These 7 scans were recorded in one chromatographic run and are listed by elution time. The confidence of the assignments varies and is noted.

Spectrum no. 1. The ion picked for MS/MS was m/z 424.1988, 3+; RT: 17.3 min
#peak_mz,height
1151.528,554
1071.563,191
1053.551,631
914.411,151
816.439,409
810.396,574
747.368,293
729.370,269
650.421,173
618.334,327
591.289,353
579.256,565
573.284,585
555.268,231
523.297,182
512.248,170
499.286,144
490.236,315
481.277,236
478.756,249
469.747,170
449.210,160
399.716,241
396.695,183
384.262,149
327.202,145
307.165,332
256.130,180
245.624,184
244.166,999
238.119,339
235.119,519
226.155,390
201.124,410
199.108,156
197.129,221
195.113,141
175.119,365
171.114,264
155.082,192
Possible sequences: {"TPGTPHTPGT(ph)PK": "95%"}
Marked peaks: 155.08 PG internal, 171.11 a2, 199.11 b2, 226.16 y2-H2O, 235.12 PH internal, 238.12 b3-H2O, 244.17 y2, 256.13 b3, 327.20 y3-H3PO4, 481.28 y5-H3PO4, 573.28 b6-H2O, 579.26 y5, 591.29 b6, 816.44 y8-H3PO4, 914.41 y8, 1071.56 y11-H3PO4, 1151.53 y11-H2O

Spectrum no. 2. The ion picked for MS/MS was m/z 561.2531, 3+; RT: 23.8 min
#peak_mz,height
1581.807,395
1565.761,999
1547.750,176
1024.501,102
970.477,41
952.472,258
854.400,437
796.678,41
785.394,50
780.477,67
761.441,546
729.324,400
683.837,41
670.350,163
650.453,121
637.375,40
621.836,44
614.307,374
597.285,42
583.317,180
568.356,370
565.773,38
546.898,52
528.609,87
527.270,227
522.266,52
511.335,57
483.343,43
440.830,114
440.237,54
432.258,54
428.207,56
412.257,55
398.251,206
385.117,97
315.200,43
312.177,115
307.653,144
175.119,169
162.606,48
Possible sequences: {"RLQLGS(ph)SMDSSQHR": "55%", "RLQLGSS(ph)MDSSQHR": "45%"}
The peaks do not settle the modification site.
Marked peaks for the leading candidate: 175.12 y1, 307.65 y5^2, 312.18 y2, 398.25 b3, 412.26 LQLG internal, 440.24 y3, 483.34 a4, 511.34 b4, 527.27 y4, 568.36 b5, 614.31 y5, 637.38 b6-H3PO4, 729.32 y6, 970.48 b9-H3PO4

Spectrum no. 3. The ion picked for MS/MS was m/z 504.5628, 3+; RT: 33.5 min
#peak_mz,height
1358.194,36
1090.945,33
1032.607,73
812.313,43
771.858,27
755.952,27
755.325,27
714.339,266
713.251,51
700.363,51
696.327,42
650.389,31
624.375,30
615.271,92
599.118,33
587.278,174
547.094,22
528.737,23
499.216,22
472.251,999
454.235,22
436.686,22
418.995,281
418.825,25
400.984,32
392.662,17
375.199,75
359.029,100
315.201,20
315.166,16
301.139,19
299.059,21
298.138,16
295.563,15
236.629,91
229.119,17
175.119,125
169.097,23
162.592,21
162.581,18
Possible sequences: {"SKSAS(ph)GDVLDPAER": "35%", "SKS(ph)ASGDVLDPAER": "30%", "S(ph)KSASGDVLDPAER": "20%"}
The peaks do not settle the modification site.
Marked peaks for the leading candidate: 169.10 PA internal, 175.12 y1, 229.12 LD internal, 236.63 y4^2, 298.14 PAE internal, 375.20 y3, 472.25 y4, 587.28 y5, 615.27 b7-H3PO4, 700.36 y6, 713.25 b7, 714.34 b8-H3PO4, 812.31 b8

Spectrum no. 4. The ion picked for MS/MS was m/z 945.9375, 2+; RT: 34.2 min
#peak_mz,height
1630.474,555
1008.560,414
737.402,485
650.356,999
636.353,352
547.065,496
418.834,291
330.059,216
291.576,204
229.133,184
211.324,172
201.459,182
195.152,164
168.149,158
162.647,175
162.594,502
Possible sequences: {"QAST(ph)DAGTAGTLTPQHVR": "25%", "QAS(ph)TDAGTAGTLTPQHVR": "20%", "QASTDAGT(ph)AGTLTPQHVR": "15%"}
The peaks do not settle the modification site.
Marked peaks for the leading candidate: 636.35 y5, 737.40 y6, 1008.56 y9

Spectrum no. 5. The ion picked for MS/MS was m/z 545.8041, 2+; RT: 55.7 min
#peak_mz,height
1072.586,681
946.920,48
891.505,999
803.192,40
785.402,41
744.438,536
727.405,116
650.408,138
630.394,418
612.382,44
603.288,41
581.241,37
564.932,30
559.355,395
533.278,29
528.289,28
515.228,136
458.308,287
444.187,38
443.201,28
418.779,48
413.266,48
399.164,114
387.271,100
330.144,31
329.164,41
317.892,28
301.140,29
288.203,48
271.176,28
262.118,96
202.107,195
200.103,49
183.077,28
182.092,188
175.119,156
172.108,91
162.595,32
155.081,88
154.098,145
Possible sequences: {"QAFNATAVIR": "99%"}
Marked peaks: 172.11 a2, 175.12 y1, 182.09 b2-H2O, 183.08 b2-NH3, 200.10 b2, 262.12 FN internal, 271.18 y2-NH3, 288.20 y2, 329.16 b3-H2O, 330.14 b3-NH3, 387.27 y3, 443.20 b4-H2O, 444.19 b4-NH3, 458.31 y4, 515.23 b5-NH3, 559.36 y5, 612.38 y6-H2O, 630.39 y6, 727.41 y7-NH3, 744.44 y7, 891.51 y8

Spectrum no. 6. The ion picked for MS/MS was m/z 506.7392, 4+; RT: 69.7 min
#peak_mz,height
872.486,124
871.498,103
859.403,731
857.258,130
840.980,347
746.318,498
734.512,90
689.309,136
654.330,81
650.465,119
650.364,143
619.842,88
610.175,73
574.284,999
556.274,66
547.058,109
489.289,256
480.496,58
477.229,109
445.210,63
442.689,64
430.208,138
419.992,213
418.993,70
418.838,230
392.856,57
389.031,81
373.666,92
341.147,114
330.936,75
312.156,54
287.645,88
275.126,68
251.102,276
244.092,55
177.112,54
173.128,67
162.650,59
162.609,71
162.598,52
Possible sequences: {"HHNEVELFESIDPNESK": "90%"}
Marked peaks: 244.09 NE internal, 275.13 b2, 287.65 y5^2, 341.15 PNE internal, 373.67 b6^2, 430.21 b7^2, 445.21 y8^2, 477.23 y4, 556.27 y5-H2O, 574.28 y5, 689.31 y6, 746.32 b6, 859.40 b7

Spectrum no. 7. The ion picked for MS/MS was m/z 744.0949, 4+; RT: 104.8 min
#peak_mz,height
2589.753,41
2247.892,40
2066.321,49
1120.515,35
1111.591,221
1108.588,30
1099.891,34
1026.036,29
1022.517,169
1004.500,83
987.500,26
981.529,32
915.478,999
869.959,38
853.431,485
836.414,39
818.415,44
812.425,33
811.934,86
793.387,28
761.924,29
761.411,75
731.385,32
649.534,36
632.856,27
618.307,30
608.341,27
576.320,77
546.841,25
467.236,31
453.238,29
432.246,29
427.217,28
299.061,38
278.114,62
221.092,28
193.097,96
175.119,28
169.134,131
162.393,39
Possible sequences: {"GYGFGGGAGTLS(ph)MDTGEALGIKPAGQTSHR": "75%", "GYGFGGGAGT(ph)LSMDTGEALGIKPAGQTSHR": "15%"}
The peaks do not settle the modification site.
Marked peaks for the leading candidate: 175.12 y1, 193.10 a2, 221.09 b2, 278.11 b3, 427.22 y8^2, 576.32 y11^2, 632.86 y12^2, 761.41 y15^2, 793.39 y23^3, 811.93 y16^2, 836.41 y8-NH3, 853.43 y8, 981.53 y9, 1026.04 y20-H3PO4^2

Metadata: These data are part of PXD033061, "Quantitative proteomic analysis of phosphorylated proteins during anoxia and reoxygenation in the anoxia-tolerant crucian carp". The sample was prepared from Carassius carassius. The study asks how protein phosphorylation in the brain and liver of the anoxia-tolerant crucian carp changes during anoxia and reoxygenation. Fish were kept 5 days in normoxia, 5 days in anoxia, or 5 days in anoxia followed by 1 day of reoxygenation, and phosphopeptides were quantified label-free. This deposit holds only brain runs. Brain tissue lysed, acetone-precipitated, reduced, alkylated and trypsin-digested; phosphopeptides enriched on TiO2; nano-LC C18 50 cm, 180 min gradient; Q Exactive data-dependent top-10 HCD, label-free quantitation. Experimental condition: material: brain; extract: phosphopeptides (TiO2 enrichment). Protease: trypsin. Acquired on Q Exactive.